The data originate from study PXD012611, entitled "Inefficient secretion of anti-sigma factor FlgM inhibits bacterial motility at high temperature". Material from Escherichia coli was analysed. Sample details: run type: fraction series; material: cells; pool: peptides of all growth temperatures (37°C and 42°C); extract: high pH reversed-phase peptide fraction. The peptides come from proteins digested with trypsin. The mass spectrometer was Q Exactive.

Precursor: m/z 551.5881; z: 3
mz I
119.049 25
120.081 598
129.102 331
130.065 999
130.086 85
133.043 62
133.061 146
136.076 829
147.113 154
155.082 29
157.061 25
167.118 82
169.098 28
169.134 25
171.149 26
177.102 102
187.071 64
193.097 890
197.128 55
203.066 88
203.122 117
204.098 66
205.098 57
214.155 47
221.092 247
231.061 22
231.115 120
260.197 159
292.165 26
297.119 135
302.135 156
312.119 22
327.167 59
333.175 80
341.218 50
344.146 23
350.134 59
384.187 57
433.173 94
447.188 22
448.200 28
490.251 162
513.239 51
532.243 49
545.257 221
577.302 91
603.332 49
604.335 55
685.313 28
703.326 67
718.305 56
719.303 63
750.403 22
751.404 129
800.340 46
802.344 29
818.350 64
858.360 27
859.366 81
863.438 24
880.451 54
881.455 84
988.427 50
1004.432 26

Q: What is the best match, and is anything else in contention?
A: SDVMVVGFDGTPDGEK - firm, 99%

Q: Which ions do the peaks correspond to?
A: 120.081 [imm F] | 129.102 [y1-H2O] | 545.257 [y5] | 302.135 [b3] | 147.113 [y1] | 433.173 [b4] | 203.066 [b2] | 130.086 [y1-NH3] | 333.175 [y3] | 703.326 [y7] | 818.350 [y8] | 532.243 [b5] | 800.340 [y8-H2O] | 448.200 [y4] | 685.313 [y7-H2O] | 1004.432 [y10-H2O]

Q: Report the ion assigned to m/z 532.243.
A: Identity of m/z 532.243: b5 - the first 5 residues (SDVMV), charge 1+.

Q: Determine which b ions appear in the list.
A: b2, b3, b4 and b5.

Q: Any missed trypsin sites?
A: No, none.